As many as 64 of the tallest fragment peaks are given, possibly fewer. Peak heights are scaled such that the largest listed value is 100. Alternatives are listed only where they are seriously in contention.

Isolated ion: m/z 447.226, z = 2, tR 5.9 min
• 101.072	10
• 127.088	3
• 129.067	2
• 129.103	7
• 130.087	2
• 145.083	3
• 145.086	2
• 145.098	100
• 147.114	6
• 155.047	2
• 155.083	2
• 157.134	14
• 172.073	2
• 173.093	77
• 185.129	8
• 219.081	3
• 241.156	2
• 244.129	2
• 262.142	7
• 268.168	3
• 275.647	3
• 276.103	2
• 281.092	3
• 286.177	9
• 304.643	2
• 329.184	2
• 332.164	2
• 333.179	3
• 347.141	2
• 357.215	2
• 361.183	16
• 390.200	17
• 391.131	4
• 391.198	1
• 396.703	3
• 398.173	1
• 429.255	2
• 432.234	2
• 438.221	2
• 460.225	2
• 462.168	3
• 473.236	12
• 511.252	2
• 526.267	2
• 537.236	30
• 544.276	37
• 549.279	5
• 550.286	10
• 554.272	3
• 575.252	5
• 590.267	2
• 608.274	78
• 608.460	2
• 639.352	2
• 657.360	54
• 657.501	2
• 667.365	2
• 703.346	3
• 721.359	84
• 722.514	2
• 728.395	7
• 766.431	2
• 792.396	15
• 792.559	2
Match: TALAM[Oxidation]GADK
Match probability: 0.99
Monoisotopic mass: 892.4324 Da
Explained intensity: 90%
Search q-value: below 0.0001
Source protein: Electron transfer flavoprotein subunit beta (DEACI_0459, A0A8S0X370)
Residues the ladder does not order: none
Matched peaks: {"147.114": "y(1)", "262.142": "y(2)", "333.179": "y(3)", "390.200": "y(4)", "537.236": "y(5)", "608.274": "y(6)", "304.643": "y(6) 2+", "721.359": "y(7)", "361.183": "y(7) 2+", "792.396": "y(8)", "396.703": "y(8) 2+", "173.093": "b(2)", "286.177": "b(3)", "357.215": "b(4)", "129.103": "y(1)-H2O", "130.087": "y(1)-NH3", "244.129": "y(2)-H2O", "473.236": "y(5)-CH4SO", "544.276": "y(6)-CH4SO", "590.267": "y(6)-H2O", "657.360": "y(7)-CH4SO", "703.346": "y(7)-H2O", "329.184": "y(7)-CH4SO 2+", "728.395": "y(8)-CH4SO", "155.083": "b(2)-H2O", "268.168": "b(3)-H2O", "145.098": "a(2)", "438.221": "p-H2O 2+", "101.072": "internal GA-CO", "129.067": "internal GA", "157.134": "internal AL-CO", "185.129": "internal AL", "219.081": "internal AM[Oxidation]", "276.103": "internal AM[Oxidation]G", "332.164": "internal LAM[Oxidation]", "347.141": "internal AM[Oxidation]GA", "391.131": "internal M[Oxidation]GAD"}

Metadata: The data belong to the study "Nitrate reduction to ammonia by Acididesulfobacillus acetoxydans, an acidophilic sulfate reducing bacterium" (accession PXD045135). The sample material stems from Acididesulfobacillus acetoxydans. Proteins were subjected to digestion with trypsin. Peptides were fragmented with HCD and the spectra were recorded on Orbitrap Exploris 480.